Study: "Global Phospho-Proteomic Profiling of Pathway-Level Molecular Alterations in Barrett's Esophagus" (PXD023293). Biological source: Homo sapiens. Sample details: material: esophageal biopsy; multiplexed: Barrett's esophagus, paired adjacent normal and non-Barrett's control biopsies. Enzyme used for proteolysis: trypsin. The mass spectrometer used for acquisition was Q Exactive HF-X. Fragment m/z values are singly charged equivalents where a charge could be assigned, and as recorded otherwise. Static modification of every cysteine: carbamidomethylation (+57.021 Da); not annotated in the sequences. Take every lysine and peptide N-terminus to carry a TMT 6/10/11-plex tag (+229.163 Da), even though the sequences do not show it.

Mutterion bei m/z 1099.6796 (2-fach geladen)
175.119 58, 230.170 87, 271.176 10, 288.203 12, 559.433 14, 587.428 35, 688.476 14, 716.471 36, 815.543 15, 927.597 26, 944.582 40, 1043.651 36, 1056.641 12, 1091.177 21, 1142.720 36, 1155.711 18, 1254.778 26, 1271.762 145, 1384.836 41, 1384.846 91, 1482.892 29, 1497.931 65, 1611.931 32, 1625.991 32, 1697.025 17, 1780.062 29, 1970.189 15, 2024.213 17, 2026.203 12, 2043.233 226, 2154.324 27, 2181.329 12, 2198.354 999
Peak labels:
y1: 175.12
y2: 288.20
y8: 927.60
y9: 1056.64
y10: 1155.71
y11: 1254.78
y13: 1482.89
y14: 1611.93
b1: 587.43
b2: 716.47
b3: 815.54
b4: 944.58
b5: 1043.65
b6: 1142.72
b7: 1271.76
b8: 1384.85
b9: 1497.93
b10: 1625.99
b11: 1697.03
y2-NH3: 271.18
b12-H2O: 1780.06
a1: 559.43
a2: 688.48
parent-NH3++: 1091.18
parent: 2198.35
intact tag: 230.17
First choice: KEVEVVEIIQATIIR
P(correct): 0.99
Modifications: only the fixed ones | Observed mass: 2197.345 Da